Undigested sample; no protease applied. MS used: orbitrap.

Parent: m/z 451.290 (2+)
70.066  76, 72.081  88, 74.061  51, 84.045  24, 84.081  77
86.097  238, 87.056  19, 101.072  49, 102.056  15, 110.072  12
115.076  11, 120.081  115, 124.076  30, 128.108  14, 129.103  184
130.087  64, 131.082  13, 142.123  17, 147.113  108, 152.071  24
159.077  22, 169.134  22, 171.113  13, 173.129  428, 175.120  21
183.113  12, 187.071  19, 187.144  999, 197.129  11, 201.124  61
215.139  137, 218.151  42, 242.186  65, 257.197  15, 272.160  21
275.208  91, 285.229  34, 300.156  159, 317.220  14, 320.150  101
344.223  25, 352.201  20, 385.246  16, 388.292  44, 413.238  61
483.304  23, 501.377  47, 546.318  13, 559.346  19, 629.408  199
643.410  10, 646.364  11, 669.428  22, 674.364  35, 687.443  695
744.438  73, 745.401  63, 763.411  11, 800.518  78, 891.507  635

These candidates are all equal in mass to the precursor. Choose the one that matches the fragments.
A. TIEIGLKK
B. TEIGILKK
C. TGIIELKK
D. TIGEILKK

Option D, TIGEILKK. b and y ions with a match: 7 for A, 5 for B, 7 for C and 9 for D.

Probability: 99%
Fragment matches: 74.061 -> a1; 84.045 -> E-H2O immonium; 84.081 -> K-NH3 immonium; 86.097 -> L/I immonium; 102.056 -> E immonium; 129.103 -> y1-H2O; 130.087 -> y1-NH3; 147.113 -> y1; 159.077 -> internal GE-CO; 171.113 -> internal IG; 187.071 -> internal GE; 187.144 -> a2; 197.129 -> b2-H2O; 215.139 -> b2; 242.186 -> internal LK; 257.197 -> y2-H2O; 272.160 -> b3; 275.208 -> y2; 300.156 -> internal IGE; 344.223 -> y6++; 388.292 -> y3; 413.238 -> internal IGEI; 501.377 -> y4; 669.428 -> y6-H2O; 687.443 -> y6; 800.518 -> y7